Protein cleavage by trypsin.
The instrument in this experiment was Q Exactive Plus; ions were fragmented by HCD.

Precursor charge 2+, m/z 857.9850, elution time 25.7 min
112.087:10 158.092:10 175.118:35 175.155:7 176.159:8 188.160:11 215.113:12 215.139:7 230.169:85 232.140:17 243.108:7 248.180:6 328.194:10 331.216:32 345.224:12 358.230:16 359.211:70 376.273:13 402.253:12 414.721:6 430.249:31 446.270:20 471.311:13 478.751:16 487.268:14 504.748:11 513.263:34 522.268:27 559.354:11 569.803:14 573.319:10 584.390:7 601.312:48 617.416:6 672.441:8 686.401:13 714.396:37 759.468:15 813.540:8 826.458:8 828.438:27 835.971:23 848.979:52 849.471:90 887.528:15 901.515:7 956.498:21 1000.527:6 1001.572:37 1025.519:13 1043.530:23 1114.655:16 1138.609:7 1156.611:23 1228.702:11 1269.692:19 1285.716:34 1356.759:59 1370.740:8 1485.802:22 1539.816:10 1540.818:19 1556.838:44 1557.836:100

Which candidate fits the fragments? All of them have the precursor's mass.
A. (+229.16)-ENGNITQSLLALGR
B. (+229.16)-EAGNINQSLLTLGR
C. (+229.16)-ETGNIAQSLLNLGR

(+229.16)-EAGNINQSLLTLGR, candidate B.

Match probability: 0.99
Peaks accounted for: 112.087 -> imm. R-17; 158.092 -> y1-17; 175.118 -> y1; 215.113 -> y2-17; 215.139 -> internal LT; 230.169 -> cleaved tag; 232.140 -> y2; 243.108 -> internal NQ; 328.194 -> y3-17; 331.216 -> a1; 345.224 -> y3; 359.211 -> b1; 402.253 -> a2; 430.249 -> b2; 446.270 -> y4; 487.268 -> b3; 559.354 -> y5; 573.319 -> a4; 601.312 -> b4; 672.441 -> y6; 686.401 -> a5; 714.396 -> b5; 759.468 -> y7; 828.438 -> b6; 848.979 -> precursor-18(2+); 849.471 -> precursor-17(2+); 887.528 -> y8; 956.498 -> b7; 1001.572 -> y9; 1025.519 -> b8-18; 1043.530 -> b8; 1114.655 -> y10; 1138.609 -> b9-18; 1156.611 -> b9; 1228.702 -> y11; 1269.692 -> b10; 1285.716 -> y12; 1356.759 -> y13; 1370.740 -> b11